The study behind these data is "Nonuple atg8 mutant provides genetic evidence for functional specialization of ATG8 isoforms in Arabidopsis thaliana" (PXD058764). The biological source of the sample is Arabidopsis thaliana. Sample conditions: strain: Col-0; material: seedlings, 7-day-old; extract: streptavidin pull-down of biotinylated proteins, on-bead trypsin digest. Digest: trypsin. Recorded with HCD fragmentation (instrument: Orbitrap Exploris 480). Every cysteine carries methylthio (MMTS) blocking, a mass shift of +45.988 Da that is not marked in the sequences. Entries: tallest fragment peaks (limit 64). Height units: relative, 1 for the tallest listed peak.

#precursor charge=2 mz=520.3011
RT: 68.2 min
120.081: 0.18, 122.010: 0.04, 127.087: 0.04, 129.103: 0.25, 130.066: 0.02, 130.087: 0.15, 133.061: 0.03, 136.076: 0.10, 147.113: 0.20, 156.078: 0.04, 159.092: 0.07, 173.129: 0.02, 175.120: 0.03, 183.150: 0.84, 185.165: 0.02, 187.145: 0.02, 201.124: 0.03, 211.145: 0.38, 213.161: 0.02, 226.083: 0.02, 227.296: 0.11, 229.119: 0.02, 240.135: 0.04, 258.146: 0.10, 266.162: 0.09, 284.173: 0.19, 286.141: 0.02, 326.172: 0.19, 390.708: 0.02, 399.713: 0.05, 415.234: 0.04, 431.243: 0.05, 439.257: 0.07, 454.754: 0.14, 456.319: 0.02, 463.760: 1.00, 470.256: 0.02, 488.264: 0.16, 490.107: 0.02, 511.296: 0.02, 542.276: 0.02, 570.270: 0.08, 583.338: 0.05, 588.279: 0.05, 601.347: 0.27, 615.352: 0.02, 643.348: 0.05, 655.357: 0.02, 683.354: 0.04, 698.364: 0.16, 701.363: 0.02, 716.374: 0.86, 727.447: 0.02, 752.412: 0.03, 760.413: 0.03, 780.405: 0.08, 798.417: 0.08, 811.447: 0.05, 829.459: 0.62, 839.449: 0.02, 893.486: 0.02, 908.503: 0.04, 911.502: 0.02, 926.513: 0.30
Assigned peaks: 147.113: y1+ +K | 284.173: y2+ +H | 431.243: y3+ +F | 488.264: y4+ +G | 601.347: y5+ +L | 716.374: y6+ +D | 829.459: y7+ +I | 415.234: y7++ | 926.513: y8+ +P | 463.760: y8++ | 211.145: b2+ +LP | 439.257: b4+ +ID | 893.486: b8+ | 129.103: y1-H2O+ | 130.087: y1-NH3+ | 266.162: y2-H2O+ | 470.256: y4-H2O+ | 698.364: y6-H2O+ | 811.447: y7-H2O+ | 908.503: y8-H2O+ | 454.754: y8-H2O++ | 183.150: a2+ | 511.296: precursor-H2O++ | 201.124: int ID-CO | 229.119: int ID | 286.141: int DLG | 326.172: int PID | 643.348: int PIDLGF | 120.081: immonium F
Match: LPIDLGFHK
ID confidence: 99%
Alternative assignments: none found
Modified residues: none | Elemental formula: C50H78N12O12 | Monoisotopic mass: 1038.5862 Da | Matched intensity: 82% | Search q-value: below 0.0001